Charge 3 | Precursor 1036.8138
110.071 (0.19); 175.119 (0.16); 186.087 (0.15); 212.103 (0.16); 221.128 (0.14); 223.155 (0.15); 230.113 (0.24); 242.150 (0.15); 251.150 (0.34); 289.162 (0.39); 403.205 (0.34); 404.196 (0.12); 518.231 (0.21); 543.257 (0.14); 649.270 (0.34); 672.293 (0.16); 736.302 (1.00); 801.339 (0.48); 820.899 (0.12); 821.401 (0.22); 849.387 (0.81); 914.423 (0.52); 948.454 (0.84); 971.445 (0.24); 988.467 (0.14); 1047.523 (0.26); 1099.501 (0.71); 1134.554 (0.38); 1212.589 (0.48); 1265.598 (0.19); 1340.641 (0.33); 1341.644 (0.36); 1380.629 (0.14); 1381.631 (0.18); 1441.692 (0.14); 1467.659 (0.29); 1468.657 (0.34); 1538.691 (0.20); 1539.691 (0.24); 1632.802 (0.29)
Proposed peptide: HLYEEELGQLQTQASDMSVVLSMDNNR picked at isotope +1, probability 0.85
Modifications: none
Formula: C129H207N37O48S2
Monoisotopic mass: 3106.4336 Da
Bonds covered: 24 of 26
Source protein: Keratin, type II cytoskeletal 78 (KRT78, A6QNX5)
Peak assignments: immonium H at 110.071; y1 at 175.119; int GQ at 186.087; int QT-H2O at 212.103; a2 at 223.155; int QT at 230.113; int QL at 242.150; b2 at 251.150; y2 at 289.162; y3 at 403.205; y4 at 518.231; b4 at 543.257; y5 at 649.270; b5 at 672.293; y6 at 736.302; b6 at 801.339; b14++ at 820.899; b14++ iso1 at 821.401; y7 at 849.387; b7 at 914.423; y8 at 948.454; b8 at 971.445; y9 at 1047.523; b9 at 1099.501; y10 at 1134.554; b10 at 1212.589; y11 at 1265.598; b11 at 1340.641; b11 iso1 at 1341.644; y12 at 1380.629; y12 iso1 at 1381.631; b12 at 1441.692; y13 at 1467.659; y13 iso1 at 1468.657; y14 at 1538.691; y14 iso1 at 1539.691

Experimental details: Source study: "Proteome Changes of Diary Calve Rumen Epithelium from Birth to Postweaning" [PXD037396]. Sample organism: Bos taurus. Recorded for this sample: strain: Holstein; material: rumen epithelium. The proteins underwent trypsin digestion. Instrument = Q Exactive HF; fragmentation = HCD.